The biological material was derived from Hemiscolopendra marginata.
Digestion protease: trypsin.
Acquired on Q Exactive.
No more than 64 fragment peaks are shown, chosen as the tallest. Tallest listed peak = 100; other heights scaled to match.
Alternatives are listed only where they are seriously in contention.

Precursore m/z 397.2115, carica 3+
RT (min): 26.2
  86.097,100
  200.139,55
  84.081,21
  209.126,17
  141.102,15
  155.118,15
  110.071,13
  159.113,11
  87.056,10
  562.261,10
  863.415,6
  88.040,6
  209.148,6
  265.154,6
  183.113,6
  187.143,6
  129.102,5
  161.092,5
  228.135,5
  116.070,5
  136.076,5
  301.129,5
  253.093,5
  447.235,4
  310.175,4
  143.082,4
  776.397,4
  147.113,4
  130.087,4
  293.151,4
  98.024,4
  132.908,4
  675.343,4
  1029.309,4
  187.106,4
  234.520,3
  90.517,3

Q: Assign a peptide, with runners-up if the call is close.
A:
- NIVSTIDHYK	99%

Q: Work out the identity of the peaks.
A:
147.113	y(1)+
310.175	y(2)+
447.235	y(3)+
562.261	y(4)+
675.343	y(5)+
776.397	y(6)+
863.415	y(7)+
228.135	b(2)+
129.102	y(1)-H2O+
130.087	y(1)-NH3+
293.151	y(2)-NH3+
87.056	a(1)+
200.139	a(2)+
159.113	int VS-CO
187.106	int VS
253.093	int DH
301.129	int HY
84.081	K-NH3 immonium
86.097	L/I immonium
88.040	D immonium
110.071	H immonium
136.076	Y immonium